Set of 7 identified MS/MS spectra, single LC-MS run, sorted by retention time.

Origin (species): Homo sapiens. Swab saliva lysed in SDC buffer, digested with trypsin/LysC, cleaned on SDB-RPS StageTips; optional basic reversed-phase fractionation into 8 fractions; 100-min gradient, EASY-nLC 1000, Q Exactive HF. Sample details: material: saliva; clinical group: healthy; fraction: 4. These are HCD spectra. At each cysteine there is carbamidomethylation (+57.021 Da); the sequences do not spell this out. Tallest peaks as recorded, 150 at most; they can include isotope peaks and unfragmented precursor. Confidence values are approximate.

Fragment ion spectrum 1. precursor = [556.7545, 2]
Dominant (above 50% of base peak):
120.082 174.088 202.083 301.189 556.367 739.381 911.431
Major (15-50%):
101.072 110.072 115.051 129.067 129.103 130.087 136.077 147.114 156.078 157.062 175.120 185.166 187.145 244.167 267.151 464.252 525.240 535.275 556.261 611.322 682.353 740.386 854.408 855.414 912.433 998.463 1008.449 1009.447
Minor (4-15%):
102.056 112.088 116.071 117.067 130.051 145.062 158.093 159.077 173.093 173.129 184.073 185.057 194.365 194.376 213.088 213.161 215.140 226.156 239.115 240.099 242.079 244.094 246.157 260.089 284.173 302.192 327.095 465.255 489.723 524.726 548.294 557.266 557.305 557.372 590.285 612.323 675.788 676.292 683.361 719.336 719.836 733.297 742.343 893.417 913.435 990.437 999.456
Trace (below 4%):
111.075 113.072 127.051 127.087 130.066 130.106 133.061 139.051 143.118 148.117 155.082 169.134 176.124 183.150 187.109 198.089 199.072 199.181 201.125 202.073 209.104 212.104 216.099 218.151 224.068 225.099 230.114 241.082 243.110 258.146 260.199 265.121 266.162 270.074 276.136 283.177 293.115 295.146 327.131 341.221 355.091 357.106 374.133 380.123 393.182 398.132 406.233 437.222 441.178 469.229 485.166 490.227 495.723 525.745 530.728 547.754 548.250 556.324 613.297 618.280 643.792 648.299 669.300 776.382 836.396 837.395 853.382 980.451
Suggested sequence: NSGDGAFYGPK, confident, 99%
Calculated monoisotopic mass: 1111.4934 Da
Error: +0.9 ppm
Bonds covered: 10 of 10
Order taken from the database: none
Ion assignments:
* 911.43 = y9
* 174.09 = a2
* 739.38 = y7
* 301.19 = y3
* 202.08 = b2
* 120.08 = immonium F
* 611.32 = y5
* 464.25 = y4
* 854.41 = y8
* 136.08 = immonium Y
* 912.43 = y9 isotope
* 129.10 = y1-H2O
* 147.11 = y1
* 244.17 = y2
* 682.35 = y6
* 740.39 = y7 isotope
* 129.07 = internal GA
* 130.09 = y1-NH3
* 998.46 = y10
* 101.07 = internal GA-CO
* 855.41 = y8 isotope
* 145.06 = internal SG
* 242.08 = b3-NH3
* 612.32 = y5 isotope
* 184.07 = b2-H2O
* 893.42 = y9-H2O
* 683.36 = y6 isotope
* 226.16 = y2-H2O
* 260.09 = internal SGD
* 465.26 = y4 isotope
* 913.44 = y9 2nd isotope
* 185.06 = b2-NH3
* 117.07 = internal SG-CO
* 302.19 = y3 isotope
* 244.09 = internal DGA
* 547.75 = prec-H2O++
* 283.18 = y3-H2O
* 155.08 = internal GP
* 836.40 = y8-H2O
* 127.09 = internal GP-CO
* 357.11 = b4-NH3
* 127.05 = internal SG-H2O
* 485.17 = b6-NH3
* 276.14 = internal GAF
* 148.12 = y1 isotope
* 374.13 = b4
* 980.45 = y10-H2O
* 837.40 = y8-H2O isotope

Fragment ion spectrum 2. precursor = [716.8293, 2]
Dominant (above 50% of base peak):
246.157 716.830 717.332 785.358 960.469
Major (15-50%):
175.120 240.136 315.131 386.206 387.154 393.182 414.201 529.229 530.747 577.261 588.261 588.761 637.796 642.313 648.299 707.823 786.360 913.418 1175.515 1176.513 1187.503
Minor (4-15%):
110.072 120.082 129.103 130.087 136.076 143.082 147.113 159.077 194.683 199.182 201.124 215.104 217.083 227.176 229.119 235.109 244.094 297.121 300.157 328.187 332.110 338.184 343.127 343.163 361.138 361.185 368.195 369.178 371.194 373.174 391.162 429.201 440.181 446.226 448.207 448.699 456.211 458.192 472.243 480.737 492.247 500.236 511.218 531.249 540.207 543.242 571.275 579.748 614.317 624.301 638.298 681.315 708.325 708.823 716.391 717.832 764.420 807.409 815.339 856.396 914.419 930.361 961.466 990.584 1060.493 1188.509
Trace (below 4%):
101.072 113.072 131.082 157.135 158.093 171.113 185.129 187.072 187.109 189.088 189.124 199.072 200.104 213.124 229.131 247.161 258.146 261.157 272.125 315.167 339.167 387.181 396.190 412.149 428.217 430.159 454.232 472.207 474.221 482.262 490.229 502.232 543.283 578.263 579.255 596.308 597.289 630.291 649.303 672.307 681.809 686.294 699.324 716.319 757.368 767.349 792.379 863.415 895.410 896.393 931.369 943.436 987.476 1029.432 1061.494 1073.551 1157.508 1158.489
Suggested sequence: ASVDFQHASEDAR, confident, 99%
Calculated monoisotopic mass: 1431.6379 Da
Error: +4.3 ppm
Bonds covered: 12 of 12
Order taken from the database: none
Ion assignments:
* 246.16 = y2
* 716.83 = prec++
* 717.33 = prec++ isotope
* 785.36 = b7
* 588.26 = y10++
* 1175.52 = y10
* 648.30 = b6
* 530.75 = y9++
* 1187.50 = b11
* 588.76 = y10++ isotope
* 913.42 = y8
* 637.80 = y11++
* 577.26 = y5
* 1176.51 = y10 isotope
* 707.82 = prec-H2O++
* 240.14 = b3-H2O
* 175.12 = y1
* 786.36 = b7 isotope
* 393.18 = b7++
* 110.07 = immonium H
* 708.33 = prec-H2O++ isotope
* 120.08 = immonium F
* 159.08 = b2
* 681.32 = y12++
* 1060.49 = y9
* 448.70 = y8-NH3++
* 638.30 = y11++ isotope
* 1188.51 = b11 isotope
* 531.25 = y9++ isotope
* 914.42 = y8 isotope
* 361.19 = y3
* 217.08 = internal SE
* 856.40 = b8
* 717.83 = prec++ 2nd isotope
* 332.11 = internal SED
* 215.10 = internal VD
* 391.16 = internal DFQ
* 448.21 = y8-H2O++
* 373.17 = b4
* 579.75 = y10-NH3++
* 708.82 = prec-H2O++ 2nd isotope
* 199.07 = internal SE-H2O
* 131.08 = a2
* 247.16 = y2 isotope
* 896.39 = y8-NH3
* 1158.49 = y10-NH3
* 187.07 = internal DA
* 187.11 = internal SV
* 649.30 = b6 isotope
* 158.09 = y1-NH3
* 672.31 = y12-H2O++
* 579.26 = y10-H2O++
* 578.26 = y5 isotope
* 767.35 = b7-H2O
* 943.44 = b9
* 630.29 = b6-H2O
* 101.07 = immonium Q
* 895.41 = y8-H2O
* 229.13 = y2-NH3
* 757.37 = a7
* 189.09 = internal SE-CO
* 258.15 = b3
* 502.23 = b5-H2O
* 1061.49 = y9 isotope
* 1157.51 = y10-H2O
* 490.23 = y4

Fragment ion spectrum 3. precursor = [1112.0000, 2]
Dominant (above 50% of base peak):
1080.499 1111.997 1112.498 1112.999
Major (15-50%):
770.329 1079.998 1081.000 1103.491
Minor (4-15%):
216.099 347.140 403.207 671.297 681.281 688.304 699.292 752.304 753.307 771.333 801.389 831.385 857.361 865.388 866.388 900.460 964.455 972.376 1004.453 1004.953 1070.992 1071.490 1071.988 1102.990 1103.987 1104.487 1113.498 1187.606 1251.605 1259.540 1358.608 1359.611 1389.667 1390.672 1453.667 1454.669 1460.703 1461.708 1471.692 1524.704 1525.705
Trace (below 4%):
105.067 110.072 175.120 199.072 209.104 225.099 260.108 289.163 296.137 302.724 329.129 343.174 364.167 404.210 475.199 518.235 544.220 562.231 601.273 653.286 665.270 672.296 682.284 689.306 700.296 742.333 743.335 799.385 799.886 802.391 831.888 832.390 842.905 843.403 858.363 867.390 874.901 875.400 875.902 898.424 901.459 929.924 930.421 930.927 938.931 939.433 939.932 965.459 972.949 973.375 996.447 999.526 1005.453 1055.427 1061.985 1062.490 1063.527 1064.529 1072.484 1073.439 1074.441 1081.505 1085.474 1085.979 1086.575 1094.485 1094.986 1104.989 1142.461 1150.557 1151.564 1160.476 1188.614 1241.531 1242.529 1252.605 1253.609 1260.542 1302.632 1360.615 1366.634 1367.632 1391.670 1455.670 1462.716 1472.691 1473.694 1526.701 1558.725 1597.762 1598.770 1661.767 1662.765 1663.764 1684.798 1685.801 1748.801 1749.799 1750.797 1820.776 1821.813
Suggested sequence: SQMQSHASDTSVVLSM[Oxidation]DNNR, confident, 99%
Calculated monoisotopic mass: 2221.9692 Da
Error: +7.3 ppm
Bonds covered: 18 of 19
Order taken from the database: S1-Q2
Ion assignments:
* 1112.50 = prec++ isotope
* 1112.00 = prec++
* 1113.00 = prec++ 2nd isotope
* 1080.50 = prec-CH4SO++ isotope
* 1080.00 = prec-CH4SO++
* 1081.00 = prec-CH4SO++ 2nd isotope
* 770.33 = b7
* 1103.49 = prec-NH3++
* 216.10 = b2
* 1453.67 = y13
* 403.21 = y3
* 752.30 = y6
* 1103.99 = prec-NH3++ isotope
* 865.39 = y7
* 1524.70 = y14
* 964.46 = y8
* 699.29 = b6
* 1389.67 = y13-CH4SO
* 1358.61 = b13
* 1454.67 = y13 isotope
* 1102.99 = prec-H2O++
* 1460.70 = y14-CH4SO
* 1525.71 = y14 isotope
* 671.30 = b13-NH3++
* 1251.61 = y11
* 1471.69 = b14
* 1104.49 = prec-NH3++ 2nd isotope
* 831.39 = y15++
* 688.30 = y6-CH4SO
* 1004.95 = y18++ isotope
* 1259.54 = b12
* 1359.61 = b13 isotope
* 900.46 = y8-CH4SO
* 771.33 = b7 isotope
* 1390.67 = y13-CH4SO isotope
* 1461.71 = y14-CH4SO isotope
* 681.28 = b6-H2O
* 347.14 = b3
* 1004.45 = y18++
* 801.39 = y7-CH4SO
* 866.39 = y7 isotope
* 1187.61 = y11-CH4SO
* 1113.50 = prec++ 3rd isotope
* 857.36 = b8
* 753.31 = y6 isotope
* 831.89 = y15++ isotope
* 1748.80 = y16
* 1366.63 = y12
* 875.40 = y16++ isotope
* 742.33 = a7
* 1252.61 = y11 isotope
* 1150.56 = y10
* 175.12 = y1
* 1661.77 = y15
* 965.46 = y8 isotope
* 1662.77 = y15 isotope
* 1472.69 = b14 isotope
* 1241.53 = b12-H2O
* 1684.80 = y16-CH4SO
* 874.90 = y16++
* 1597.76 = y15-CH4SO
* 1749.80 = y16 isotope
* 562.23 = b5
* 700.30 = b6 isotope
* 1260.54 = b12 isotope
* 938.93 = y17++
* 1151.56 = y10 isotope
* 799.39 = y15-CH4SO++
* 1005.45 = y18++ 2nd isotope
* 1455.67 = y13 2nd isotope
* 682.28 = b6-H2O isotope
* 1063.53 = y9
* 1073.44 = b10
* 110.07 = immonium H
* 1302.63 = y12-CH4SO
* 858.36 = b8 isotope
* 518.24 = y4
* 1526.70 = y14 2nd isotope
* 1160.48 = b11
* 1081.51 = prec-CH4SO++ 3rd isotope
* 1188.61 = y11-CH4SO isotope
* 802.39 = y7-CH4SO isotope
* 799.89 = y15-CH4SO++ isotope
* 475.20 = b4
* 929.92 = y17-H2O++
* 1367.63 = y12 isotope
* 1242.53 = b12-H2O isotope
* 544.22 = b5-H2O
* 601.27 = y5-CH4SO
* 665.27 = y5
* 260.11 = internal QM
* 404.21 = y3 isotope
* 930.42 = y17-H2O++ isotope
* 1663.76 = y15 2nd isotope
* 1598.77 = y15-CH4SO isotope
* 832.39 = y15++ 2nd isotope
* 689.31 = y6-CH4SO isotope
* 1685.80 = y16-CH4SO isotope
* 1473.69 = b14 2nd isotope
* 296.14 = internal SHA
* 209.10 = internal HA
* 1462.72 = y14-CH4SO 2nd isotope
* 875.90 = y16++ 2nd isotope
* 939.93 = y17++ 2nd isotope
* 1142.46 = b11-H2O
* 901.46 = y8-CH4SO isotope
* 1074.44 = b10 isotope
* 225.10 = internal SH
* 939.43 = y17++ isotope
* 930.93 = y17-H2O++ 2nd isotope
* 1820.78 = b17
* 843.40 = y16-CH4SO++ isotope
* 999.53 = y9-CH4SO
* 329.13 = b3-H2O
* 1064.53 = y9 isotope
* 743.34 = a7 isotope
* 1253.61 = y11 2nd isotope
* 1360.62 = b13 2nd isotope
* 867.39 = y7 2nd isotope
* 289.16 = y2
* 842.91 = y16-CH4SO++
* 1391.67 = y13-CH4SO 2nd isotope
* 1750.80 = y16 2nd isotope
* 1104.99 = prec-NH3++ 3rd isotope
* 1055.43 = b10-H2O
* 199.07 = b2-NH3
* 1558.73 = b15

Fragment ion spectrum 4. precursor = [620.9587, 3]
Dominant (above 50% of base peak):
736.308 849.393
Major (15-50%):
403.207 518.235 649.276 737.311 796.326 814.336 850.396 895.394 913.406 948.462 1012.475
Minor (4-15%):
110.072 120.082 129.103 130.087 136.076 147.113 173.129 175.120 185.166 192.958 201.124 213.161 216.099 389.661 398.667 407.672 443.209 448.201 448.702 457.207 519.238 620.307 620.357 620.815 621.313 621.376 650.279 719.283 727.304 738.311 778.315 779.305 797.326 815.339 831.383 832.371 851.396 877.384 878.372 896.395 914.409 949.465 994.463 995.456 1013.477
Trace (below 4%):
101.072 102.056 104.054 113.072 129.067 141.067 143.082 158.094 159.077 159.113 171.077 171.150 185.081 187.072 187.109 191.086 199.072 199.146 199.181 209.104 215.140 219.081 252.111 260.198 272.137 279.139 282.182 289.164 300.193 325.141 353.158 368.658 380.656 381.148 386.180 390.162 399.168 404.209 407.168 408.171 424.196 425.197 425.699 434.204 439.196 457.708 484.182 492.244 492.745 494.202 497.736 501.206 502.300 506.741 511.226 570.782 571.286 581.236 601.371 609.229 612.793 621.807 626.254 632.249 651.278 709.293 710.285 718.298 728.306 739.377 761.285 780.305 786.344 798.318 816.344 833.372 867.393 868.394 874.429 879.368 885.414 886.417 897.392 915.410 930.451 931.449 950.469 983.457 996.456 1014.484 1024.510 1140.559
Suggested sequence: QSHASDTSVVLSMDNNR, confident, 99%
Calculated monoisotopic mass: 1859.8432 Da
Error: +5.9 ppm
Bonds covered: 15 of 16
Order taken from the database: Q1-S2
Ion assignments:
* 736.31 = y6
* 849.39 = y7
* 649.28 = y5
* 913.41 = b9
* 796.33 = b8-H2O
* 737.31 = y6 isotope
* 518.24 = y4
* 895.39 = b9-H2O
* 814.34 = b8
* 403.21 = y3
* 850.40 = y7 isotope
* 948.46 = y8
* 1012.48 = b10
* 398.67 = b8-H2O++
* 914.41 = b9 isotope
* 185.17 = internal VL-CO
* 448.20 = b9-H2O++
* 896.40 = b9-H2O isotope
* 175.12 = y1
* 797.33 = b8-H2O isotope
* 110.07 = immonium H
* 949.47 = y8 isotope
* 650.28 = y5 isotope
* 815.34 = b8 isotope
* 1013.48 = b10 isotope
* 738.31 = y6 2nd isotope
* 457.21 = b9++
* 851.40 = y7 2nd isotope
* 213.16 = internal VL
* 448.70 = b9-H2O++ isotope
* 727.30 = b7
* 216.10 = b2
* 831.38 = y7-H2O
* 201.12 = internal LS
* 995.46 = b10-NH3
* 519.24 = y4 isotope
* 832.37 = y7-NH3
* 407.67 = b8++
* 994.46 = b10-H2O
* 719.28 = y6-NH3
* 173.13 = internal LS-CO
* 506.74 = b10++
* 424.20 = b4
* 709.29 = b7-H2O
* 885.41 = a9
* 718.30 = y6-H2O
* 159.08 = internal AS
* 404.21 = y3 isotope
* 104.05 = immonium M
* 626.25 = b6
* 399.17 = b8-H2O++ isotope
* 171.15 = internal VV-CO
* 353.16 = b3
* 897.39 = b9-H2O 2nd isotope
* 915.41 = b9 2nd isotope
* 191.09 = internal SM-CO
* 282.18 = internal VLS-H2O
* 101.07 = a1
* 386.18 = y3-NH3
* 816.34 = b8 2nd isotope
* 199.15 = internal VV
* 930.45 = y8-H2O
* 950.47 = y8 2nd isotope
* 609.23 = b6-NH3
* 651.28 = y5 2nd isotope
* 407.17 = b4-NH3
* 457.71 = b9++ isotope
* 158.09 = y1-NH3
* 408.17 = b8++ isotope
* 289.16 = y2
* 728.31 = b7 isotope
* 1014.48 = b10 2nd isotope
* 511.23 = b5
* 300.19 = internal VLS
* 199.07 = b2-NH3
* 209.10 = internal HA
* 501.21 = y4-NH3
* 187.11 = internal SV
* 141.07 = internal AS-H2O
* 272.14 = y2-NH3
* 996.46 = b10-NH3 isotope
* 931.45 = y8-H2O isotope
* 833.37 = y7-NH3 isotope
* 159.11 = internal SV-CO
* 632.25 = y5-NH3
* 786.34 = a8
* 325.14 = y5++
* 710.29 = b7-NH3
* 219.08 = internal SM
* 368.66 = y6++
* 497.74 = b10-H2O++
* 886.42 = a9 isotope
* 494.20 = b5-NH3

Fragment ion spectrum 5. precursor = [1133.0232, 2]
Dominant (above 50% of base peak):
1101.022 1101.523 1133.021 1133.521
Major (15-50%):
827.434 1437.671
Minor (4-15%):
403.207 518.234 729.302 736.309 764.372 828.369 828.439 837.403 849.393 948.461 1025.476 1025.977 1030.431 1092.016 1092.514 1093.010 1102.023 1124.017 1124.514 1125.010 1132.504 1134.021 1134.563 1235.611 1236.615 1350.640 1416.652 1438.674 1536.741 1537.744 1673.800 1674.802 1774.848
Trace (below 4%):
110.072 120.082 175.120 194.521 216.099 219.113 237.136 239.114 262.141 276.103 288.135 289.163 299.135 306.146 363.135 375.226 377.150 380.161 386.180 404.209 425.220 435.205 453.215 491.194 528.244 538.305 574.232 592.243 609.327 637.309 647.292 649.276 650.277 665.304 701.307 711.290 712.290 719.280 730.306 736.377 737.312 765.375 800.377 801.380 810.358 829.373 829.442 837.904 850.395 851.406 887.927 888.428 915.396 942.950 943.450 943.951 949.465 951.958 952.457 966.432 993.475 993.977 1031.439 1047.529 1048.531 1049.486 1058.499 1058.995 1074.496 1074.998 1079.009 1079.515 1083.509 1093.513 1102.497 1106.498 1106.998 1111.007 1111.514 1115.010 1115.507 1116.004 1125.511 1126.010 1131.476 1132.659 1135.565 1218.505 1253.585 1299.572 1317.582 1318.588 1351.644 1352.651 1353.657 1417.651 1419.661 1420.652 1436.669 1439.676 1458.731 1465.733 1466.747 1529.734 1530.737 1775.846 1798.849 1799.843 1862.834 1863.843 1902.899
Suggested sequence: SQM[Oxidation]QTHVSDTSVVLSMDNNR, confident, 99%
Calculated monoisotopic mass: 2264.0161 Da
Error: +6.9 ppm
Bonds covered: 17 of 19
Order taken from the database: S1-Q2, T10-S11
Ion assignments:
* 1133.52 = prec++ isotope
* 1133.02 = prec++
* 1101.52 = prec-CH4SO++ isotope
* 1101.02 = prec-CH4SO++
* 1437.67 = y13
* 1438.67 = y13 isotope
* 1124.51 = prec-NH3++
* 1536.74 = y14
* 736.31 = y6
* 1134.02 = prec++ 2nd isotope
* 403.21 = y3
* 849.39 = y7
* 948.46 = y8
* 828.37 = b7
* 1235.61 = y11
* 729.30 = b6
* 1673.80 = y15
* 1124.02 = prec-H2O++
* 1102.02 = prec-CH4SO++ 2nd isotope
* 764.37 = b7-CH4SO
* 1125.01 = prec-NH3++ isotope
* 1537.74 = y14 isotope
* 1674.80 = y15 isotope
* 1350.64 = y12
* 1030.43 = b9
* 1025.48 = y18++
* 837.40 = y15++
* 1236.62 = y11 isotope
* 1025.98 = y18++ isotope
* 518.23 = y4
* 1416.65 = b13
* 1774.85 = y16
* 665.30 = b6-CH4SO
* 649.28 = y5
* 800.38 = b15-NH3++
* 175.12 = y1
* 1529.73 = b14
* 993.48 = y18-CH4SO++
* 829.37 = b7 isotope
* 711.29 = b6-H2O
* 216.10 = b2
* 993.98 = y18-CH4SO++ isotope
* 701.31 = a6
* 949.47 = y8 isotope
* 850.40 = y7 isotope
* 1047.53 = y9
* 1317.58 = b12
* 1775.85 = y16 isotope
* 592.24 = b5
* 887.93 = y16++
* 1351.64 = y12 isotope
* 1352.65 = b13-CH4SO
* 966.43 = b9-CH4SO
* 1125.51 = prec-NH3++ 2nd isotope
* 737.31 = y6 isotope
* 276.10 = internal QM[Oxidation]
* 363.14 = b3
* 943.45 = y17-NH3++
* 1417.65 = b13 isotope
* 837.90 = y15++ isotope
* 915.40 = b8
* 1465.73 = b14-CH4SO
* 1299.57 = b12-H2O
* 1530.74 = b14 isotope
* 1253.59 = b12-CH4SO
* 951.96 = y17++
* 491.19 = b4
* 1862.83 = b17
* 1031.44 = b9 isotope
* 1439.68 = y13 2nd isotope
* 952.46 = y17++ isotope
* 888.43 = y16++ isotope
* 730.31 = b6 isotope
* 765.38 = b7-CH4SO isotope
* 1863.84 = b17 isotope
* 528.24 = b5-CH4SO
* 1419.66 = y13-H2O
* 810.36 = b7-H2O
* 851.41 = b8-CH4SO
* 574.23 = b5-H2O
* 942.95 = y17-H2O++
* 404.21 = y3 isotope
* 1318.59 = b12 isotope
* 1218.51 = b11
* 1466.75 = b14-CH4SO isotope
* 289.16 = y2
* 1126.01 = prec-NH3++ 3rd isotope
* 110.07 = immonium H
* 237.14 = internal HV
* 1353.66 = b13-CH4SO isotope
* 650.28 = y5 isotope
* 943.95 = y17-NH3++ isotope
* 386.18 = y3-NH3
* 377.15 = internal M[Oxidation]QT
* 239.11 = internal TH
* 712.29 = b6-H2O isotope
* 719.28 = y6-NH3
* 299.14 = b3-CH4SO
* 1902.90 = y17
* 1048.53 = y9 isotope

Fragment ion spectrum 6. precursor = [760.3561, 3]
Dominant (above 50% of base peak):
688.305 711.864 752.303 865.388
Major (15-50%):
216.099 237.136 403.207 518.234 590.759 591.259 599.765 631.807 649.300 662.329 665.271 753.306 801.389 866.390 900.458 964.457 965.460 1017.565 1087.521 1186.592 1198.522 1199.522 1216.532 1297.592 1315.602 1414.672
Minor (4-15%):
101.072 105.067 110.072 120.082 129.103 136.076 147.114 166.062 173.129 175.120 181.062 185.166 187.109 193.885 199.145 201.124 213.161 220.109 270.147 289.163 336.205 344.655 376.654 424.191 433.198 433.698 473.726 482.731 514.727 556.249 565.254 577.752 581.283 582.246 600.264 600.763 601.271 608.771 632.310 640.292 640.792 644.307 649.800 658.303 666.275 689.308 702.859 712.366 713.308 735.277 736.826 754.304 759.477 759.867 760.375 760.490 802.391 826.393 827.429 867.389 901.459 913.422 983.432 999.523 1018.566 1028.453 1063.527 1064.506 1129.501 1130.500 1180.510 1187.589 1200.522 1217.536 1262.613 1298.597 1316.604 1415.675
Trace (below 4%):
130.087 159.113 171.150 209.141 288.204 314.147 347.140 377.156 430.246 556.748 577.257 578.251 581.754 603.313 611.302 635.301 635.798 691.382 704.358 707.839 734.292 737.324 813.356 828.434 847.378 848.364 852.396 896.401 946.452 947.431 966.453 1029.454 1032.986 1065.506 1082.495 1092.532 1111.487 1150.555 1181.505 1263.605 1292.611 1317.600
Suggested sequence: SQMQTHISDTSVVLSM[Oxidation]DNNR, confident, 99%
Calculated monoisotopic mass: 2278.0318 Da
Error: +6.4 ppm
Bonds covered: 16 of 19
Order taken from the database: S1-Q2, Q4-H6
Ion assignments:
* 752.30 = y6
* 865.39 = y7
* 688.31 = y6-CH4SO
* 964.46 = y8
* 801.39 = y7-CH4SO
* 1198.52 = b11-H2O
* 599.77 = b11-H2O++
* 216.10 = b2
* 866.39 = y7 isotope
* 753.31 = y6 isotope
* 900.46 = y8-CH4SO
* 1315.60 = b12
* 1297.59 = b12-H2O
* 665.27 = y5
* 1216.53 = b11
* 518.23 = y4
* 403.21 = y3
* 1199.52 = b11-H2O isotope
* 649.30 = b12-H2O++
* 1414.67 = b13
* 965.46 = y8 isotope
* 600.26 = b11-H2O++ isotope
* 826.39 = b7
* 175.12 = y1
* 376.65 = y6++
* 802.39 = y7-CH4SO isotope
* 689.31 = y6-CH4SO isotope
* 1316.60 = b12 isotope
* 1298.60 = b12-H2O isotope
* 608.77 = b11++
* 185.17 = internal VL-CO
* 201.12 = internal IS
* 1217.54 = b11 isotope
* 433.20 = y7++
* 601.27 = y5-CH4SO
* 1028.45 = b9
* 901.46 = y8-CH4SO isotope
* 649.80 = b12-H2O++ isotope
* 1415.68 = b13 isotope
* 713.31 = b6
* 110.07 = immonium H
* 1129.50 = b10
* 565.25 = b10++
* 913.42 = b8
* 1063.53 = y9
* 600.76 = b11-H2O++ 2nd isotope
* 658.30 = b12++
* 556.25 = b10-H2O++
* 101.07 = immonium Q
* 867.39 = y7 2nd isotope
* 514.73 = b9++
* 213.16 = internal VL
* 1200.52 = b11-H2O 2nd isotope
* 999.52 = y9-CH4SO
* 735.28 = y6-NH3
* 199.15 = internal VV
* 666.28 = y5 isotope
* 433.70 = y7++ isotope
* 473.73 = y8-H2O++
* 424.19 = y7-H2O++
* 344.66 = y6-CH4SO++
* 482.73 = y8++
* 173.13 = internal IS-CO
* 754.30 = y6 2nd isotope
* 289.16 = y2
* 1130.50 = b10 isotope
* 187.11 = internal SV
* 847.38 = y7-H2O
* 347.14 = b3
* 1111.49 = b10-H2O
* 947.43 = y8-NH3
* 734.29 = y6-H2O
* 159.11 = internal SV-CO
* 1029.45 = b9 isotope
* 946.45 = y8-H2O
* 1317.60 = b12 2nd isotope
* 707.84 = b13++
* 556.75 = b10-H2O++ isotope
* 377.16 = y6++ isotope
* 171.15 = internal VV-CO
* 848.36 = y7-NH3
* 1150.56 = y10
* 896.40 = b8-NH3

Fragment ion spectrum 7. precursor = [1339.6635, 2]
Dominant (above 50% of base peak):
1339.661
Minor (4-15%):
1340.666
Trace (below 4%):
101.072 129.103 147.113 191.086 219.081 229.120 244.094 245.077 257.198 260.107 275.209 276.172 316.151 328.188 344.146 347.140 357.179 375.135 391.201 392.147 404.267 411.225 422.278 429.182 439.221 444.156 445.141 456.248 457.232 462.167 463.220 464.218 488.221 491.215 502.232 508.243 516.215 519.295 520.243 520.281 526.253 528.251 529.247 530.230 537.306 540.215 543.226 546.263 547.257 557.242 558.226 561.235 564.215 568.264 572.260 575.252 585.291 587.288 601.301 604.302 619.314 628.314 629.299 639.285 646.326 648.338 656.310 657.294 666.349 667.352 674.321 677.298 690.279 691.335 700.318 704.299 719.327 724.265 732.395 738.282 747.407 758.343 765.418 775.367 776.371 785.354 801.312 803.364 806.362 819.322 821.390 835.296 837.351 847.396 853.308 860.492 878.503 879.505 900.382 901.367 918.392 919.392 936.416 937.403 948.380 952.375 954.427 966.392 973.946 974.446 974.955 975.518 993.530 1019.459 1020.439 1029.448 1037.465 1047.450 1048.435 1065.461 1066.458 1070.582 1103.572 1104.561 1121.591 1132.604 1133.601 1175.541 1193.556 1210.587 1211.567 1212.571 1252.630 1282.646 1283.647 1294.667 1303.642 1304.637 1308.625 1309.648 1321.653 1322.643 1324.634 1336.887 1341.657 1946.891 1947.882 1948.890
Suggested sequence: [Carbamyl]-LGERGNLEGELKSMQDLVEDFKK, fairly confident, 90%
Calculated monoisotopic mass: 2677.3381 Da
Error: -9.6 ppm
Bonds covered: 10 of 22
Order taken from the database: L1-S13
Ion assignments:
* 666.35 = y5
* 1321.65 = y11-H2O
* 537.31 = y4
* 878.50 = y7
* 422.28 = y3
* 765.42 = y6
* 462.17 = internal SMQD
* 129.10 = a1
* 993.53 = y8
* 276.17 = internal FK
* 648.34 = y5-H2O
* 275.21 = y2
* 1121.59 = y9
* 347.14 = internal SMQ
* 244.09 = internal QD
* 357.18 = internal NLE
* 328.19 = internal DLV
* 457.23 = internal DLVE
* 1104.56 = y9-NH3
* 456.25 = internal QDLV
* 344.15 = internal VED
* 520.24 = internal EDFK
* 491.22 = internal VEDF
* 229.12 = internal DL
* 519.30 = y4-H2O
* 392.15 = internal EDF
* 219.08 = internal SM
* 147.11 = y1
* 391.20 = internal DFK
* 101.07 = immonium Q
* 375.14 = internal MQD
* 975.52 = y8-H2O
* 488.22 = internal MQDL
* 860.49 = y7-H2O
* 879.51 = y7 isotope
* 404.27 = y3-H2O
* 1103.57 = y9-H2O
* 667.35 = y5 isotope
* 1252.63 = y10
* 747.41 = y6-H2O
* 191.09 = internal SM-CO
* 260.11 = internal MQ
* 257.20 = y2-H2O
* 245.08 = internal ED
* 520.28 = y4-NH3